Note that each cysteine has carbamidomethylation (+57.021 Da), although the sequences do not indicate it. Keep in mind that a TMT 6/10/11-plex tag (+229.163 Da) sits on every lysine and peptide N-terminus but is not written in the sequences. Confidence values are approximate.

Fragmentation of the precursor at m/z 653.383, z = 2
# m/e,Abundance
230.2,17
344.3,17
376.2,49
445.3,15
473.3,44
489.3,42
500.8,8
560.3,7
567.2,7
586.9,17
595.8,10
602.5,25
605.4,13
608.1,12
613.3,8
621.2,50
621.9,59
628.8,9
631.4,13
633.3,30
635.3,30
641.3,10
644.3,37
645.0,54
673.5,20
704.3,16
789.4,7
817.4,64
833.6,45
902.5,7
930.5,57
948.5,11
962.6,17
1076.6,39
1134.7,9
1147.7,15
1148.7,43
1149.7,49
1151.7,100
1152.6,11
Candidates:
1. NECALLK | near certain
Molecular formula: C51[13C]8H102N12[15N]2O16S; Theoretical neutral mass: 1304.7528 Da; Share of listed intensity explained: 46%; Cleavages seen: 6 of 6; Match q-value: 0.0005; Source protein: Follistatin (FST, P19883); Protein's organism: Homo sapiens
Fragment annotation:
b1	344.3
y1	376.2
a2	445.3
b2	473.3
y2	489.3
y3	602.5
a3	605.4
b3	633.3
parent-18(2+)	644.3
y4	673.5
b4	704.3
a5	789.4
b5	817.4
y5	833.6
a6	902.5
b6	930.5
y6	962.6

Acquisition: Species of origin: Homo sapiens. The protease here was trypsin. Acquisition: CID on Orbitrap Fusion Lumos. Low-resolution MS/MS; allow 0.5 m/z on fragment masses.